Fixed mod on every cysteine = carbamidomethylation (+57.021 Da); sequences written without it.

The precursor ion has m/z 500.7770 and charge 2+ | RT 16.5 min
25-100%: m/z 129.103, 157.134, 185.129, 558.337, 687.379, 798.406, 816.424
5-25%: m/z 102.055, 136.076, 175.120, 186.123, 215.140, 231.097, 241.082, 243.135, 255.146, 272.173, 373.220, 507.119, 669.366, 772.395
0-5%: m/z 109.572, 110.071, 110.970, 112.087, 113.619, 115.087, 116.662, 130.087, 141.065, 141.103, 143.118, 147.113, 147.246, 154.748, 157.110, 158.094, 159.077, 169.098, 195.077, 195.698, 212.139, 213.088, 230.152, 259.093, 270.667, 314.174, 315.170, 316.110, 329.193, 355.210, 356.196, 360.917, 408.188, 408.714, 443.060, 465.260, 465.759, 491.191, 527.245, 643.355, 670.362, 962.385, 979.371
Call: ALEEGKTPR - secure, 99%
Formula: C42H73N13O15
Calculated mass: 999.5349 Da
Error: +4.5 ppm
Share of listed intensity explained: 83%
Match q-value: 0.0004
Peak annotations: y1 175.12, y2 272.17, y3 373.22, y5 558.34, y6 687.38, y7 816.42, y7^2 408.71, y8^2 465.26, b2 185.13, b3 314.17, y1-18 157.11, y1-17 158.09, y2-17 255.15, y3-18 355.21, y3-17 356.20, y5-18^2 270.67, y6-18 669.37, y7-18 798.41, a2 157.13, int(GK) 186.12, int(KT-18) 212.14, int(LE-28) 215.14, int(KT) 230.15, int(EE-28) 231.10, int(EE-18) 241.08, int(LE) 243.14, int(EE) 259.09, int(EGK) 315.17, imm E 102.06, imm R-17 112.09

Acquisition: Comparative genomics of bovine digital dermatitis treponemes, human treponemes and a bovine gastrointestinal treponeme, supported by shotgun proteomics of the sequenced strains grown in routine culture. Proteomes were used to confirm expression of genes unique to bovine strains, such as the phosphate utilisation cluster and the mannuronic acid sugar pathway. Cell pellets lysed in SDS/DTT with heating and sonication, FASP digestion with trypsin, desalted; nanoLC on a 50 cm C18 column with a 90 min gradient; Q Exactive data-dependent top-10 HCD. Conditions of this sample: organism: Treponema sp. T19; material: cell pellet. Enzymatic digestion was performed using trypsin. These spectra were measured on Q Exactive.